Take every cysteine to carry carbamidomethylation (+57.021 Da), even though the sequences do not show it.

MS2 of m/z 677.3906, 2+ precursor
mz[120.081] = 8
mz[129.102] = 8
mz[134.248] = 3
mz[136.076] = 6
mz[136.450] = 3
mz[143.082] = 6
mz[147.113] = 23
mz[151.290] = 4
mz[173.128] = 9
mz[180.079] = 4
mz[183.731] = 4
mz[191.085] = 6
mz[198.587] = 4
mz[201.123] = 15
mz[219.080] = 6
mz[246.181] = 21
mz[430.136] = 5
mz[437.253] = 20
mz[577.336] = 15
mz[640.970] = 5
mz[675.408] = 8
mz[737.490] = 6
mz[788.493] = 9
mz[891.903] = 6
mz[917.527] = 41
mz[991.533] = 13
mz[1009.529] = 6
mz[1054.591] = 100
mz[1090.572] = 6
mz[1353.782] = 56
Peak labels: 147.11 (y1 +K), 246.18 (y2 +V), 675.41 (y6), 788.49 (y7 +I), 917.53 (y8 +E), 1054.59 (y9 +H), 577.34 (y10++ +V), 201.12 (b2 +SL), 437.25 (b4 +VH), 1009.53 (b9), 129.10 (y1-H2O), 991.53 (b9-H2O), 1090.57 (b10-H2O), 173.13 (a2), 1353.78 (precursor)
Match: SLVHEITQTVVK
Assignment confidence: 99%
Monoisotopic mass: 1352.7664 Da; Bonds covered: 8 of 11; Protein match: E3 ubiquitin-protein ligase TRIM33 (LOC113500246, A0A7E5W7Z8); Location: 334-345; Species: Trichoplusia ni; Stretches of unproven order: S1-L2, T7-T9

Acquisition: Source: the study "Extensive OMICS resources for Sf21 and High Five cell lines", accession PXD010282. Organisms in this study: Spodoptera frugiperda and Trichoplusia ni. Digestion was done with trypsin. Peaks come from MaxQuant's processed lists, in which most multiply charged fragments are given as 1+.